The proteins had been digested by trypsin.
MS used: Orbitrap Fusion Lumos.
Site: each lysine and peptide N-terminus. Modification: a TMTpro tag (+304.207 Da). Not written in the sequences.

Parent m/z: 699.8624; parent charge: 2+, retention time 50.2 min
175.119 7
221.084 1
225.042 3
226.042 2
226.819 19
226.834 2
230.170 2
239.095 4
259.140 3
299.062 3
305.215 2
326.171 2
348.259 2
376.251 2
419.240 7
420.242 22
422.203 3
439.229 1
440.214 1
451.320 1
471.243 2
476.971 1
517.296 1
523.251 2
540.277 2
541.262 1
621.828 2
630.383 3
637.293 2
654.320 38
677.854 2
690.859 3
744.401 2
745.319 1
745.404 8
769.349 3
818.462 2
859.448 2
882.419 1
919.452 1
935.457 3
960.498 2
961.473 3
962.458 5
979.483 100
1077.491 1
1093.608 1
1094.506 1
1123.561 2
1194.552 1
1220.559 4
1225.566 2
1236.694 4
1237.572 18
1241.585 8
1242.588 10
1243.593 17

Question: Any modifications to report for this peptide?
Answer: No, none.

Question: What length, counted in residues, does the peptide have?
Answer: Its length is 9 residues.

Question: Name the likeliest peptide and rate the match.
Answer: DPLDNTYTR
Est. probability: 0.99
Could also be: none in contention

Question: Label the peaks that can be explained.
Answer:
979.483,y8
654.320,y5
420.242,b1
745.404,b4
175.119,y1
962.458,y8-NH3
630.383,b3
961.473,y8-H2O
690.859,precursor-H2O++
259.140,y2-NH3
422.203,y3-NH3
769.349,y6
960.498,b6
637.293,y5-NH3
540.277,y4
859.448,b5
305.215,intact tag
1123.561,b7
523.251,y4-NH3
326.171,int PLD
439.229,y3
541.262,int PLDNT
440.214,int PLDN
517.296,b2

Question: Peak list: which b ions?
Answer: b1, b2, b3, b4, b5, b6 and b7.

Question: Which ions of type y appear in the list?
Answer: y1, y3, y4, y5, y6 and y8.

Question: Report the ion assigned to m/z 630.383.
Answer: The peak at m/z 630.383 comes from b3, that is, the first 3 residues (DPL), charge 1+.

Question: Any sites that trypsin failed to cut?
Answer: No, none.